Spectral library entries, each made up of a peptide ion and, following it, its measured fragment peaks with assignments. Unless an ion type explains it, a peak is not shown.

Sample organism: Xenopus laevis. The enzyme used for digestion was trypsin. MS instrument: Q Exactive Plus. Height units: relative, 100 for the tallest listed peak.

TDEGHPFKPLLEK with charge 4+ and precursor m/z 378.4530
110.07	76	imm(H)
120.08	15	imm(F)
129.10	100	y_1-H2O
130.09	34	y_1-NH3
147.11	18	y_1
199.07	12	b_2-H2O
217.08	41	b_2
276.16	11	y_2
300.19	14	y_5++
373.23	13	int. PFK
389.24	19	y_3
486.30	14	y_8++
502.32	14	y_4
599.37	45	y_5
Reliability: confident

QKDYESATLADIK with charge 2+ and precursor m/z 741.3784
129.10	100	y_1-H2O
130.09	24	y_1-NH3
136.08	7	imm(Y)
147.11	59	y_1
239.15	67	b_2-H2O
240.13	54	b_2-NH3
242.19	7	y_2-H2O
251.10	6	int. DY-CO
257.16	5	b_2
260.20	92	y_2
279.10	7	int. DY
300.15	7	int. LAD
354.18	8	b_3-H2O
355.16	36	b_3-NH3
372.19	12	b_3
375.22	24	y_3
401.20	9	int. TLAD
408.14	5	int. DYE
446.26	29	y_4
517.24	5	b_4-H2O
518.22	14	b_4-NH3
559.34	12	y_5
602.78	11	b_11-H2O++
646.28	8	b_5-H2O
647.27	9	b_5-NH3
660.39	23	y_6
677.35	13	y_12++
731.43	16	y_7
732.37	59	prec-H2O++
732.87	66	prec-NH3++
804.35	6	b_7-H2O
818.46	49	y_8
905.40	5	b_8-H2O
906.39	5	b_8-NH3
929.50	7	y_9-H2O
947.50	33	y_9
1019.47	5	b_9-NH3
1110.57	26	y_10
1204.55	32	b_11-H2O
1222.55	4	b_11
1225.59	48	y_11
Reliability: confident

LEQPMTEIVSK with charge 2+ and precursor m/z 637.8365
101.07	90	imm(Q)
102.06	9	imm(E)
104.05	10	imm(M)
215.14	52	a_2
234.15	14	y_2
243.13	51	b_2
333.21	11	y_3
371.19	11	b_3
446.29	11	y_4
459.19	13	int. PMTE
507.76	31	y_9-H2O++
676.39	18	y_6
904.48	100	y_8
Reliability: confident

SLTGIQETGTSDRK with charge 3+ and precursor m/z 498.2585
129.10	3	y_1-H2O
130.09	2	y_1-NH3
131.08	3	int. TG-CO
143.12	5	int. GI-CO
147.11	2	y_1
159.08	7	int. TG
171.11	2	int. GI
173.13	100	a_2
201.12	20	b_2
240.10	2	int. QE-H2O
242.15	2	int. IQ
254.15	2	int. LTG-H2O
258.11	2	int. QE
272.16	6	int. LTG
299.17	2	int. GIQ
303.21	10	y_2
373.69	2	y_7-H2O++
400.22	2	int. TGIQ
502.25	4	y_9-H2O++
502.74	16	y_9-NH3++
505.27	8	y_4
511.25	7	y_9++
596.30	2	y_11++
606.32	6	y_5
637.82	2	y_12-H2O++
646.82	8	y_12++
663.34	18	y_6
764.39	21	y_7
875.42	2	y_8-H2O
876.41	2	y_8-NH3
893.43	18	y_8
1021.49	11	y_9
Reliability: confident